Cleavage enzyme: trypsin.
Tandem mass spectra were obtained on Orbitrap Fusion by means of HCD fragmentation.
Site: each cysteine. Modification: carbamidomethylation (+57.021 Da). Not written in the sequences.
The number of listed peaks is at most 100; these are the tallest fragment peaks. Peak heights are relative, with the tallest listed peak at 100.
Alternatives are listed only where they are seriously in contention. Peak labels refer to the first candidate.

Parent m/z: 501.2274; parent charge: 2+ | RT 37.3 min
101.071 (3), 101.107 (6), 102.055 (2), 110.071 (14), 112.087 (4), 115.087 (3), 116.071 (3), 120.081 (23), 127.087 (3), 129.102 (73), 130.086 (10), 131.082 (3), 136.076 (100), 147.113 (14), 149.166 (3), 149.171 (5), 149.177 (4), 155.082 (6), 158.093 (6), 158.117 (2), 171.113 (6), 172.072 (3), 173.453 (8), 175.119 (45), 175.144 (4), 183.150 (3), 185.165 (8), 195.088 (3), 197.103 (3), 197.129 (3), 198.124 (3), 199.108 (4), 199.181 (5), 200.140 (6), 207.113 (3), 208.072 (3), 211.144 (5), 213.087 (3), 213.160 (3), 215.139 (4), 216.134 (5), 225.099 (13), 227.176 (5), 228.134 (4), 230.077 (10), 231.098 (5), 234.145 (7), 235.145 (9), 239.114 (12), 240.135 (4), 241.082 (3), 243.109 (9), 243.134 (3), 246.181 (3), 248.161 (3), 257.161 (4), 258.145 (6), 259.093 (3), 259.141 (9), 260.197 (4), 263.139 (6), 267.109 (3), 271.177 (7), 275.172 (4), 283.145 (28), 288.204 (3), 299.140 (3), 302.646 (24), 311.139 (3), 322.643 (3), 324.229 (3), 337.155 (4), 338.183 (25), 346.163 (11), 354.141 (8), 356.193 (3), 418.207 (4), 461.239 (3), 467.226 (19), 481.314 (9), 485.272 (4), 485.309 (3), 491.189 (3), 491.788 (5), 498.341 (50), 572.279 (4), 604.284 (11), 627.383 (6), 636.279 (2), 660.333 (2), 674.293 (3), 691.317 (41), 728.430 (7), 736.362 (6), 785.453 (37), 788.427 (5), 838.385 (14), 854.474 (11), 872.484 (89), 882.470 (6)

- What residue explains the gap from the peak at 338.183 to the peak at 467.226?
  Peak-to-peak difference 129.043; matches glutamate (E), residue mass 129.043.

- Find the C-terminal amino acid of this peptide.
  Arginine [R].

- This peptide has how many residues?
  The peptide is 7 residues long.

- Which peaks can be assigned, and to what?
  m/z 102.055: Imm-E
m/z 110.071: Imm-H
m/z 112.087: Imm-R-NH3
m/z 120.081: Imm-F
m/z 136.076: Imm-Y
m/z 158.093: y1-NH3
m/z 175.119: y1
m/z 283.145: a2
m/z 302.646: y4++
m/z 311.139: b2
m/z 337.155: y5-H2O++
m/z 338.183: y2
m/z 346.163: y5++
m/z 354.141: int(SHE)
m/z 467.226: y3
m/z 604.284: y4
m/z 674.293: y5-NH3
m/z 691.317: y5
m/z 838.385: y6

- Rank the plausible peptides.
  {"YFSHEYR": "almost certain"}

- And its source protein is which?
  Precorrin-4 C(11)-methyltransferase (cobM, D5R9Z9), residues 246 to 252.